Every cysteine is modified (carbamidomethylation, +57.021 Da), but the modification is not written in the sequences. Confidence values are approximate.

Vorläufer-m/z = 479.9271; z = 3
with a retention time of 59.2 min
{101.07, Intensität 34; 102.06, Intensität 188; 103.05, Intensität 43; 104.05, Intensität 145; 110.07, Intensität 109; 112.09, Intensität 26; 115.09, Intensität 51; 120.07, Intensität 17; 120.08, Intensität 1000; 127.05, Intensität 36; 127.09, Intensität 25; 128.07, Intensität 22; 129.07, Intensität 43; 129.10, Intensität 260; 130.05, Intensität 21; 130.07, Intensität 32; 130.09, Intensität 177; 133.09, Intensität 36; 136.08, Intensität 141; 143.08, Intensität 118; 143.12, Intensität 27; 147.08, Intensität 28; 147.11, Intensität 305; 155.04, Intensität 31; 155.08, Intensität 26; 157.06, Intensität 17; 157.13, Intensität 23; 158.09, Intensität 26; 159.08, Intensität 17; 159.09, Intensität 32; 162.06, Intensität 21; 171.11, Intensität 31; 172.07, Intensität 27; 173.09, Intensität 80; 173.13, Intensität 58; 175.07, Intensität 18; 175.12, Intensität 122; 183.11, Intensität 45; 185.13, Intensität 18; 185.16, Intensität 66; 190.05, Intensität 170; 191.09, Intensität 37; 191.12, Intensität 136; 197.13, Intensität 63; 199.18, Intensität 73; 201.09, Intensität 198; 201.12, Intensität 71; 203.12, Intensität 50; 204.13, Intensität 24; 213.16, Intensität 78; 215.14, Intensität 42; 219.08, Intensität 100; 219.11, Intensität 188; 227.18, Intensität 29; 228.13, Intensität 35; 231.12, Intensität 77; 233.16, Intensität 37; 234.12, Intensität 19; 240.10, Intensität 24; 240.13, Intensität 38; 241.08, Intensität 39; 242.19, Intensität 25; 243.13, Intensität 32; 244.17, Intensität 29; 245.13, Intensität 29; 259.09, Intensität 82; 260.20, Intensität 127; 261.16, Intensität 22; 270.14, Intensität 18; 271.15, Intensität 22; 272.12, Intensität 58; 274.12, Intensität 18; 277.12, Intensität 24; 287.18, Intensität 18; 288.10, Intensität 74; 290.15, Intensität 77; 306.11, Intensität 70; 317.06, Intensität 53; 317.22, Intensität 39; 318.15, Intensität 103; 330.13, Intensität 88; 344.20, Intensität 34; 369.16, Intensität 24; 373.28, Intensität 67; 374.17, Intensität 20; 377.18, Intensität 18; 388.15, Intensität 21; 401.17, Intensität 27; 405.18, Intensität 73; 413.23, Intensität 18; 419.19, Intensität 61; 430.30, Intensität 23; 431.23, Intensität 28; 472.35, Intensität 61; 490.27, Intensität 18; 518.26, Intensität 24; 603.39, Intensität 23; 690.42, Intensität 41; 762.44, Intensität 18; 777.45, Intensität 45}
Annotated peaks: 147.11 [y1 +K], 260.20 [y2 +I], 373.28 [y3 +L], 472.35 [y4 +V], 603.39 [y5 +M], 690.42 [y6 +S], 777.45 [y7 +S], 219.11 [b2 +FA], 290.15 [b3 +A], 419.19 [b4 +E], 129.10 [y1-H2O], 130.09 [y1-NH3], 242.19 [y2-H2O], 191.12 [a2], 272.12 [AAE internal], 288.10 [SSM-H2O internal], 306.11 [SSM internal], 318.15 [SMV internal], 330.13 [AEE internal], 344.20 [MVL internal], 401.17 [AAEE internal], 405.18 [SSMV internal], 431.23 [SMVL internal], 102.06 [Imm-E], 104.05 [Imm-M], 120.08 [Imm-F]
Rank 1: FAAEEISSMVLIK
P(correct): 99%
Alternative assignments: n/a
Modified residues: none; Precursor error: +0.7 ppm; Intensity explained: 52%; Neutral mass: 1436.759 Da

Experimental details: The digestion used trypsin. Fragmentation mode: HCD.